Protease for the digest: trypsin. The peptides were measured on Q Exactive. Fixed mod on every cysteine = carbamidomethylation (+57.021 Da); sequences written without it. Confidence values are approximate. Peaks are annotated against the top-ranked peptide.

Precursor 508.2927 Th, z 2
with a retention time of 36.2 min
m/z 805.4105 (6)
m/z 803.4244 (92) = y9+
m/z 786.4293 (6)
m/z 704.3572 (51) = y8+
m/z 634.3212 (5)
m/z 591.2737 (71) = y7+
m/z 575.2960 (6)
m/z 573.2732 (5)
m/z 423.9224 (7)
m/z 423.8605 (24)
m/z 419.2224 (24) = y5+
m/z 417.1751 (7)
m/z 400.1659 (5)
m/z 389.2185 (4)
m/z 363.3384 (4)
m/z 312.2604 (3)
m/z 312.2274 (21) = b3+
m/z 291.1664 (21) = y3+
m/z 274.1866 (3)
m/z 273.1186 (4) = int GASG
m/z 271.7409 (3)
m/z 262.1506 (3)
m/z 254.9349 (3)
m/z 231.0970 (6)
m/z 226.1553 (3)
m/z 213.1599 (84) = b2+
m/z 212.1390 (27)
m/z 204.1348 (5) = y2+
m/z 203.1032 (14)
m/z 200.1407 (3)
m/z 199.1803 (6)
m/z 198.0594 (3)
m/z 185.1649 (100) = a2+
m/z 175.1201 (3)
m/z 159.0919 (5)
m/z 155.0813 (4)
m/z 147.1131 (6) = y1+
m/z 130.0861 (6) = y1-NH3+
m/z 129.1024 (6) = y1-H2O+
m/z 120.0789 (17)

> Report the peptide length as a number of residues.
It has 11 residues.

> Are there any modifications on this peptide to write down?
Nope.

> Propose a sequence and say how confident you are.
IVVLGDGASGK - almost certain, 99%